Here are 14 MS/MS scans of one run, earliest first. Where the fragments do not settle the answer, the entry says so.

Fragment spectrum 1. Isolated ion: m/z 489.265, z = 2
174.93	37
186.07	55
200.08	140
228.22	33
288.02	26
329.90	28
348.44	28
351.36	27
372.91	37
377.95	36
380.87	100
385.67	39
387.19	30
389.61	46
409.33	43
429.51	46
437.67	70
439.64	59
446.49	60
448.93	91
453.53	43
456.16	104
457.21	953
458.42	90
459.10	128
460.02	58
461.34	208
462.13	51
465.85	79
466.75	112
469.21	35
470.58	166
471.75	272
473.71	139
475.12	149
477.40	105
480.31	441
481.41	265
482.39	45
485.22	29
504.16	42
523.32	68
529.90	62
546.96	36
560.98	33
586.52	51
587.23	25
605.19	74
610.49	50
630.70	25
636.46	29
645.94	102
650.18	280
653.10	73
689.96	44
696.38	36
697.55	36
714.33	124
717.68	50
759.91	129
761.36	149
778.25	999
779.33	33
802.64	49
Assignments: y1 (174.93), b2 (200.08), y2 (288.02), b4-18 (457.21), b4 (475.12), parent-18^2 (480.31), y4-18 (485.22), y5 (650.18), y6-17 (761.36), y6 (778.25), y6 iso1 (779.33)
Rank 1: AKQM[Oxidation]TNIR, 55%

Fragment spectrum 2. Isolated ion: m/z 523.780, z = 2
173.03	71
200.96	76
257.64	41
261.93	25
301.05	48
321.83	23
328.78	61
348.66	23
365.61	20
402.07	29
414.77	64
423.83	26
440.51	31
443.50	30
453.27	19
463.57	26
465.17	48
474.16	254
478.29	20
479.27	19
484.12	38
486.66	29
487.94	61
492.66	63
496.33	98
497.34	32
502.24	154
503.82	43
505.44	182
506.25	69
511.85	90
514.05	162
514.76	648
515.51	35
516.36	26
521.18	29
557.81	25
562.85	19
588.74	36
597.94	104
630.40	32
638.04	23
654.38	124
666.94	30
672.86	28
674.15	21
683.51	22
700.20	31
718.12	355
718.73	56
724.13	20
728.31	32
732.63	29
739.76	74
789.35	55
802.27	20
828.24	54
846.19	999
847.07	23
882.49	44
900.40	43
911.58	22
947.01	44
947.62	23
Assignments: a2 (173.03), b2 (200.96), a4 (301.05), y9^2 (474.16), y4 (487.94), parent-18^2 (514.76), y6-18 (700.20), y6 (718.12), y8-18 (828.24), y8 (846.19), y8 iso1 (847.07), b9 (900.40)
Rank 1: VTGATENNLK, 90%
PTMs: none
Calculated monoisotopic mass: 1045.5404 Da
Explained intensity: 52%
Species: Trichococcus patagoniensis

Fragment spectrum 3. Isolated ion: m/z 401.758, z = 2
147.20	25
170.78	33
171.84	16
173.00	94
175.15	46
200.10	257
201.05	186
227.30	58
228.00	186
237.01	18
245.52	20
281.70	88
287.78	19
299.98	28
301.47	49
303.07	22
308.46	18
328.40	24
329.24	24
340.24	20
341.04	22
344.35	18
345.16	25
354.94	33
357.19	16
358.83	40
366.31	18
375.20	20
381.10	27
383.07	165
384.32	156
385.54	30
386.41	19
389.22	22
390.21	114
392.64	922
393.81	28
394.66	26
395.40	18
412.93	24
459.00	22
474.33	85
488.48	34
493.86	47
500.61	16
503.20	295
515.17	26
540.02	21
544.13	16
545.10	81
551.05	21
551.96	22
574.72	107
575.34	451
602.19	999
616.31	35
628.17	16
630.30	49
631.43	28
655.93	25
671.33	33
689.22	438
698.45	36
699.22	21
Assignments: y1 (147.20), a2 (173.00), y2-18 (228.00), b3 (299.98), y3 (303.07), y4 (390.21), parent-18^2 (392.64), y5 (503.20), y6 (602.19), y7-18 (671.33), y7 (689.22)
Rank 1: ISVISGVK, 85%
PTMs: none
Calculated monoisotopic mass: 801.4960 Da
Explained intensity: 53%
Species: Trichococcus patagoniensis

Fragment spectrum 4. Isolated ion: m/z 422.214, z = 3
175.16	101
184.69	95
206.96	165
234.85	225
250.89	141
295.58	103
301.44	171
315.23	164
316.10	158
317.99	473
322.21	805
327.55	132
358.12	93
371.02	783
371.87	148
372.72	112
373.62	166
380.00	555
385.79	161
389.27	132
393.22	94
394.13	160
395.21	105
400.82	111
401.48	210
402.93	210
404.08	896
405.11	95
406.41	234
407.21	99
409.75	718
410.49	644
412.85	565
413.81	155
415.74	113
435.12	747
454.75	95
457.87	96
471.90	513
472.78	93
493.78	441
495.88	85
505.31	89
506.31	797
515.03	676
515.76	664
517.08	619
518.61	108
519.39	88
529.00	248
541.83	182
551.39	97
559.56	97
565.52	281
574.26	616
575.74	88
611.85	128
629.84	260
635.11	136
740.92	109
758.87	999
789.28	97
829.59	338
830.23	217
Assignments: y1 (175.16), y5^2 (317.99), y2 (322.21), b7-18^2 (371.02), b7^2 (380.00), y7^2 (404.08), b8^2 (415.74), y3 (435.12), b9^2 (471.90), y4 (506.31), b5 (529.00), y5 (635.11), b8 (830.23)
Rank 1: VNDEATEAIFR, 99%
PTMs: none
Calculated monoisotopic mass: 1263.6095 Da
Explained intensity: 35%
Species: Trichococcus patagoniensis

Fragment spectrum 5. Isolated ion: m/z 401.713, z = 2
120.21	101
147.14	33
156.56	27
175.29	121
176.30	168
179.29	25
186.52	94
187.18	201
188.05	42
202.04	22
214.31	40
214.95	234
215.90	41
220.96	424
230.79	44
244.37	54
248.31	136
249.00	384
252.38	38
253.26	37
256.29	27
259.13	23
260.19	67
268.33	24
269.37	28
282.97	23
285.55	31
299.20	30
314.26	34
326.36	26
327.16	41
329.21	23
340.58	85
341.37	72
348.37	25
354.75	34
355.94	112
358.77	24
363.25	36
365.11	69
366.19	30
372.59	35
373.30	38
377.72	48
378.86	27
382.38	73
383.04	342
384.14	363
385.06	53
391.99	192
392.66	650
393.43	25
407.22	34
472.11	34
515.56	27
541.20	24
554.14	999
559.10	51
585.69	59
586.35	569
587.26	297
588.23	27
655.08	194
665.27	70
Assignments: nothing assigned
Rank 1: unassigned

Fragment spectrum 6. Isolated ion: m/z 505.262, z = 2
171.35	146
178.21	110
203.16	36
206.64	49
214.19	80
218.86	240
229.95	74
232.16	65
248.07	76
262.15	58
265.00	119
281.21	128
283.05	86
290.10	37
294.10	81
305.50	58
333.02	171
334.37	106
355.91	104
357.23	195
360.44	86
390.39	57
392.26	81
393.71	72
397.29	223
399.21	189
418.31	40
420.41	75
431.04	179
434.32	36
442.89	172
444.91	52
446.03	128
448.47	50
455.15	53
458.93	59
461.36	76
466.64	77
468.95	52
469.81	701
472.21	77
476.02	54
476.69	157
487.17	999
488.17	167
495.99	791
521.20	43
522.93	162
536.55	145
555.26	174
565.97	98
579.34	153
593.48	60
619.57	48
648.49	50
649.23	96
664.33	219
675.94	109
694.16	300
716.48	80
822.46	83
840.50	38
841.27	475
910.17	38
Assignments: nothing assigned
Rank 1: unassigned

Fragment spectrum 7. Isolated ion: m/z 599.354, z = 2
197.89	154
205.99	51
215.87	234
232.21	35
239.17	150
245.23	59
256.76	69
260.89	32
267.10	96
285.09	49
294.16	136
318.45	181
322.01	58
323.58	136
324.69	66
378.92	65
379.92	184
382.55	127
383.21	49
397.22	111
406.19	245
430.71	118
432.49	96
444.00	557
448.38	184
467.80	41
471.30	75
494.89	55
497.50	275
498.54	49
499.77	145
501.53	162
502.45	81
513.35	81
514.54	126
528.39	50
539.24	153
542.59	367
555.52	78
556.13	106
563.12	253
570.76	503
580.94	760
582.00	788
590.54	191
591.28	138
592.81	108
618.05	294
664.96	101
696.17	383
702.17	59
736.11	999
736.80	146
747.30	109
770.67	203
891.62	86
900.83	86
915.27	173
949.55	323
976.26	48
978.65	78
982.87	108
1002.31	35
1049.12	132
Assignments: nothing assigned
Rank 1: none found

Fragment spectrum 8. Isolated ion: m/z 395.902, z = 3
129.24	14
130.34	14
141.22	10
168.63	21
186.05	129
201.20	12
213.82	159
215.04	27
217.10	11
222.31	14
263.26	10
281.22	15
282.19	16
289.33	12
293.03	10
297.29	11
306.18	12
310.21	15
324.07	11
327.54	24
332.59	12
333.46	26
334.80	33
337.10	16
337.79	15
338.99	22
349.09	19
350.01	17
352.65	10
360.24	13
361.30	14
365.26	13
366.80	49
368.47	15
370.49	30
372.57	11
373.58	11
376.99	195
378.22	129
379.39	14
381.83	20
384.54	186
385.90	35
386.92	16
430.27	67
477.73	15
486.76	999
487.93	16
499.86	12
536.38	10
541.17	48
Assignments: a2 (186.05), b2 (213.82), y7^2 (430.27), y8^2 (486.76)
Rank 1: NVLDKLEQVK, 40%

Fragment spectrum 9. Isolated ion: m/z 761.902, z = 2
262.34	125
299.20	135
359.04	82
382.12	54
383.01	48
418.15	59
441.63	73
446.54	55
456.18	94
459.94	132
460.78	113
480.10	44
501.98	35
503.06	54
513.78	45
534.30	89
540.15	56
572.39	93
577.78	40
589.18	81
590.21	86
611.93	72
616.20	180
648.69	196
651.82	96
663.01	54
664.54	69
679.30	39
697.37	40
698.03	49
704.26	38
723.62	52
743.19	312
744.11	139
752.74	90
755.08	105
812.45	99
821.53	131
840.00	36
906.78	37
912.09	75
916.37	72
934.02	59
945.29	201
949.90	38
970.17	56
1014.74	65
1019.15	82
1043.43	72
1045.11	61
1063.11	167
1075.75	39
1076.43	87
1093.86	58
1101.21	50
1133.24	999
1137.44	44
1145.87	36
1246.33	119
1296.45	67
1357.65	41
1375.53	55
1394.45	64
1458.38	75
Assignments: y3 (359.04), y4 (459.94), y6 (616.20), y12^2 (648.69), parent-18^2 (752.74), y9 (945.29), y10 (1076.43), y11 (1133.24), y12 (1296.45)
Rank 1: ILYGMSELGVTPDK, 85%
PTMs: none
Calculated monoisotopic mass: 1521.7749 Da
Explained intensity: 33%
Species: Trichococcus patagoniensis

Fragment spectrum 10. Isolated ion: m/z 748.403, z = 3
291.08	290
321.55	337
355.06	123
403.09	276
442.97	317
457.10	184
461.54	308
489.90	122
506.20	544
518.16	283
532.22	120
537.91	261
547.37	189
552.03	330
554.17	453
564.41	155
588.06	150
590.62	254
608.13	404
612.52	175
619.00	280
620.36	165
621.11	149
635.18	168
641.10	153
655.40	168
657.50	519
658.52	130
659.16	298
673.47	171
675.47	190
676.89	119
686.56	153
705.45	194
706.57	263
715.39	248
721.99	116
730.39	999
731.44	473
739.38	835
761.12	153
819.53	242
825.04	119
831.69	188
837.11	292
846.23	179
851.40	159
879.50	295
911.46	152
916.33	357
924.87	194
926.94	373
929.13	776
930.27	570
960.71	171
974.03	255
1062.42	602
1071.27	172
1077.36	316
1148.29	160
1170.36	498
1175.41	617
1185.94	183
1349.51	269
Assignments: nothing assigned
Rank 1: not identified

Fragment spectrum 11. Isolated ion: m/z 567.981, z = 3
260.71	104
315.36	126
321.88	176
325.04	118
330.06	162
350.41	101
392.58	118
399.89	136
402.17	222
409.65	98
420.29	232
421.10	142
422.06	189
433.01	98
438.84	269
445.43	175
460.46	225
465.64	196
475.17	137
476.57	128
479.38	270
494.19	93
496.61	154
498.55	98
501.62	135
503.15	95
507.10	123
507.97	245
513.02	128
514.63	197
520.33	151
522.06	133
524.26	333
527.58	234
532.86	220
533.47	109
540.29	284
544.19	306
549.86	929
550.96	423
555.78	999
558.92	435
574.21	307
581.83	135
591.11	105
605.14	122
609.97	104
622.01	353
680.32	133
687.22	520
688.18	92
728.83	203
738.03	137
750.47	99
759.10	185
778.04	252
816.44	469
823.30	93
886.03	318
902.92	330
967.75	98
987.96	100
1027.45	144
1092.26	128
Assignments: nothing assigned
Rank 1: no confident match

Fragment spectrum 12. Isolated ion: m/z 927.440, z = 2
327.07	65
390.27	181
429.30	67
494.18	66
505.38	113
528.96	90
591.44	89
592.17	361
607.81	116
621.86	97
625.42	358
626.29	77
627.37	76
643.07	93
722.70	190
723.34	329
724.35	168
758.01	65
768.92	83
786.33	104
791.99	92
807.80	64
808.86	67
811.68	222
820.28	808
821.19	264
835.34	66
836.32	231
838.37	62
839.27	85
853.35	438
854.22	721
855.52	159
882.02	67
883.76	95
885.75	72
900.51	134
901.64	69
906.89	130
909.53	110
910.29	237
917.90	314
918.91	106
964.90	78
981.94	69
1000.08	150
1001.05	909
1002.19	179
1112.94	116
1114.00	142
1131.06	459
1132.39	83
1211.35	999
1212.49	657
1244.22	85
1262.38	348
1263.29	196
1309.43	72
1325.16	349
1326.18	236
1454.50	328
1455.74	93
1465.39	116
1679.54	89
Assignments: y4 (390.27), b5 (528.96), y6 (592.17), b6 (643.07), y7 (723.34), y7 iso1 (724.35), y14^2 (791.99), y15^2 (820.28), b8-18 (835.34), b8-17 (836.32), b8 (853.35), y8 (854.22), y9 (1001.05), y9 iso1 (1002.19), y11 (1211.35), y11 iso1 (1212.49), b11 (1262.38), b11 iso1 (1263.29), y12 (1325.16), y12 iso1 (1326.18), y13 (1454.50), b16 (1679.54)
Rank 1: TLGQENPIFMMSDSGAR, 99%
PTMs: none
Calculated monoisotopic mass: 1852.8448 Da
Explained intensity: 60%
Species: Trichococcus patagoniensis

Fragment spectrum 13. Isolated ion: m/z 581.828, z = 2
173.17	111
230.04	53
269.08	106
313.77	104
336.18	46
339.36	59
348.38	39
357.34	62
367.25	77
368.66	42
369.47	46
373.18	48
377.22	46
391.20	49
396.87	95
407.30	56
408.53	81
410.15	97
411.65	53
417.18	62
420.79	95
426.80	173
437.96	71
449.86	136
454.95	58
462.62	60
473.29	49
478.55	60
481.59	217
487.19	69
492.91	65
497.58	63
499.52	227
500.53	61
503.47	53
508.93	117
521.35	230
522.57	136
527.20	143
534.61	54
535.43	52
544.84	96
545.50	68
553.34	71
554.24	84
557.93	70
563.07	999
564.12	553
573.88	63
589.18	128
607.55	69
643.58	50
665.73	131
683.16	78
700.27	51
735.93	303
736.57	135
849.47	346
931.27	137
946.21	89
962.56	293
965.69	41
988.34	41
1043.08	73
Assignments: y6^2 (368.66), y8^2 (481.59), y5 (589.18), y6 (735.93), y7 (849.47), b8 (931.27), y8 (962.56), b9 (988.34)
Rank 1: SLILFDEIGR, 70%

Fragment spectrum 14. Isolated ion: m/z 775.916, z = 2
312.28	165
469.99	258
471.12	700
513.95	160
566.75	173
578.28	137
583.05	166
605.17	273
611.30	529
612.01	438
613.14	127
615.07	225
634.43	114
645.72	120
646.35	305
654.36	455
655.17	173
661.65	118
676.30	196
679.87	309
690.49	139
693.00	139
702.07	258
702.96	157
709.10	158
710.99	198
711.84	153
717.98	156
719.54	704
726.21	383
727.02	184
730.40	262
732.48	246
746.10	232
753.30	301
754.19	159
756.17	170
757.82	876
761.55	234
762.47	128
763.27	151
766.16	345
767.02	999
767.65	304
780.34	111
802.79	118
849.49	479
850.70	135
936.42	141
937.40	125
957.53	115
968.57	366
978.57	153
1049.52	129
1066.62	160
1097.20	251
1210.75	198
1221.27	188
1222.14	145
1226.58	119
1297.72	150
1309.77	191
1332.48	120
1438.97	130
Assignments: nothing assigned
Rank 1: not identified

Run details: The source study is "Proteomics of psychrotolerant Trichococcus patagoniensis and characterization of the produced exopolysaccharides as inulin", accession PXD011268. Organism(s): Trichococcus patagoniensis. Sample details: strain: DSM 18806T; material: cells; treatment: growth at 0 °C; extract: French press lysate, in-gel tryptic digest; fraction: gel slice a. Proteolysis was carried out with trypsin. Instrument = LTQ Orbitrap; fragmentation = CID. Fragments were measured at unit resolution, so match them within 0.5 m/z.